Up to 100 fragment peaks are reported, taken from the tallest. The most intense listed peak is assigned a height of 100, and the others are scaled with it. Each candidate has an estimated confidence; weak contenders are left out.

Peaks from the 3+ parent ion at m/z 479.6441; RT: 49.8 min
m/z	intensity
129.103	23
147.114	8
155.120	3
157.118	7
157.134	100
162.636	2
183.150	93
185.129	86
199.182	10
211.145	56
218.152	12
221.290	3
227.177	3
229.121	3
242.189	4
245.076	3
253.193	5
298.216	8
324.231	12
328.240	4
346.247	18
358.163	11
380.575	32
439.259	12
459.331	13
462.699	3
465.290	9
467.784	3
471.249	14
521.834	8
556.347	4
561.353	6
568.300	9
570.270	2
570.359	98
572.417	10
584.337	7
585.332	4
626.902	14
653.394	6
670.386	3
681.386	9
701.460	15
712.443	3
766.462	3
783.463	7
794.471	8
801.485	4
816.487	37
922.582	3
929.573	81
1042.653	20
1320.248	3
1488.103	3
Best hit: ALLPILDELLKAK
Match confidence: secure
Mods: none
Precursor mass error: +6.3 ppm
Intensity explained: 90%
Measured neutral mass: 1435.910 Da
Residues whose order the peaks leave open: A1-L2
Annotated peaks:
147.114	y1
218.152	y2
346.247	y3
459.331	y4
572.417	y5
701.460	y6
816.487	y7
929.573	y8
465.290	y8^2
1042.653	y9
521.834	y9^2
570.359	y10^2
380.575	y10^3
626.902	y11^2
185.129	b2
298.216	b3
129.103	y1-H2O
561.353	y10-H2O^2
157.134	a2
183.150	internal LP-CO
199.182	internal LL-CO
211.145	internal LP
227.177	internal LL
229.121	internal LD
242.189	internal LK
245.076	internal DE
324.231	internal LLP
358.163	internal LDE
439.259	internal PILD
471.249	internal ILDE
568.300	internal PILDE
681.386	internal PILDEL

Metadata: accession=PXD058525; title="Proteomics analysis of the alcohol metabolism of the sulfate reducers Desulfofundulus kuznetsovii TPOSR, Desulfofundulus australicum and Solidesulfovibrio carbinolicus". Sample details: material: cells; genotype: wild type; treatment: electron donor: methanol; dose: 20 mM; medium: sulfate basal medium with cobalt and vitamin B12; time: mid-exponential phase. Enzyme: trypsin. Spectra from Orbitrap Exploris 480, fragmentation method HCD.